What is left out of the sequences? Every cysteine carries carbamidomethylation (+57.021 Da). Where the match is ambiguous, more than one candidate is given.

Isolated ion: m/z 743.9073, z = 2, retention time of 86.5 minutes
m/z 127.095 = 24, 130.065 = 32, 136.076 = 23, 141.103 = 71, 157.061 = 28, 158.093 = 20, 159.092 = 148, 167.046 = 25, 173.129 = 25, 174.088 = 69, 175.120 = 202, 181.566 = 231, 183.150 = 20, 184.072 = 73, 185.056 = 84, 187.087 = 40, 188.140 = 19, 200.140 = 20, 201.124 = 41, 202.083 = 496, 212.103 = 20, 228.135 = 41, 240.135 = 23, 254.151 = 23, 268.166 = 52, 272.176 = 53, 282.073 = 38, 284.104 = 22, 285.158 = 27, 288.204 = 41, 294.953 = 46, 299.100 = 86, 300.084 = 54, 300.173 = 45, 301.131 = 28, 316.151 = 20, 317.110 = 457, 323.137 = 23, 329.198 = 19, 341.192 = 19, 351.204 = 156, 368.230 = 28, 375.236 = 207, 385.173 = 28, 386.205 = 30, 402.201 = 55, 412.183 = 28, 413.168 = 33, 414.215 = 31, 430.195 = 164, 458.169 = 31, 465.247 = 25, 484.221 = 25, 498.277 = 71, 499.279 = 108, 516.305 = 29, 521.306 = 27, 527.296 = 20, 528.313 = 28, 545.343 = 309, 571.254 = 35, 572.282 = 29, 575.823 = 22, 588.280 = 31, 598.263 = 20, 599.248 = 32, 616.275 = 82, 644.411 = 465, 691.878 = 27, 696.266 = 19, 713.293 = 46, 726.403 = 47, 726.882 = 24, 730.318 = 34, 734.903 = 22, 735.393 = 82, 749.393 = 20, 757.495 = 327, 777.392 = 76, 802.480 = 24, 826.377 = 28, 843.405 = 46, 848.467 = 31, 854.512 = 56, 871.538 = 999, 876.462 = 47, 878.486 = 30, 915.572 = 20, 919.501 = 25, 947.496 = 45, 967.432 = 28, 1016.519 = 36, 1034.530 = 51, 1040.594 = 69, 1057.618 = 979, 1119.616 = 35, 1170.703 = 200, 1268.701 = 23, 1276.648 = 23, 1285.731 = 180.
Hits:
1. NSDLWNLVK[+42.0106]SIR (confidence 99%)
PTMs: acetylation on K9
Chemical formula: C66H107N19O20
Monoisotopic mass: 1485.7940 Da
Precursor mass error: +4.1 ppm
Intensity explained: 76%
Source protein: Probable mannosyltransferase KTR3 (KTR3, P38130)
Assignments: 871.538: y7, 1057.618: y8, 202.083: b2, 644.411: y5, 317.110: b3, 757.495: y6, 545.343: y4, 375.236: y3, 175.120: y1, 1170.703: y9, 1285.731: y10, 430.195: b4, 159.092: immonium W, 299.100: b3-H2O, 185.056: b2-NH3, 735.393: precursor-NH3 2+, 616.275: b5, 184.072: b2-H2O, 174.088: a2, 1040.594: y8-NH3, 854.512: y7-NH3, 402.201: a4, 300.084: b3-NH3, 272.176: internal-LW-CO, 713.293: b6-NH3, 843.405: b7, 300.173: internal-LW, 288.204: y2, 228.135: internal-NL, 201.124: internal-SI, 730.318: b6, 413.168: b4-NH3, 599.248: b5-NH3, 588.280: a5, 414.215: internal-LWN, 528.313: y4-NH3, 826.377: b7-NH3, 412.183: b4-H2O, 301.131: internal-WN, 173.129: internal-SI-CO, 1268.701: y10-NH3, 734.903: precursor-H2O 2+, 598.263: b5-H2O, 200.140: internal-NL-CO, 316.151: internal-SDL, 158.093: y1-NH3, 527.296: internal-LWNL

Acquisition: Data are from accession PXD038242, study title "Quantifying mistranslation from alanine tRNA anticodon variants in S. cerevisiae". Sample organism: Saccharomyces cerevisiae. The sample: material: cells; medium: medium lacking leucine and uracil. The proteins had been digested by trypsin. Spectra from Orbitrap Eclipse, fragmentation method HCD.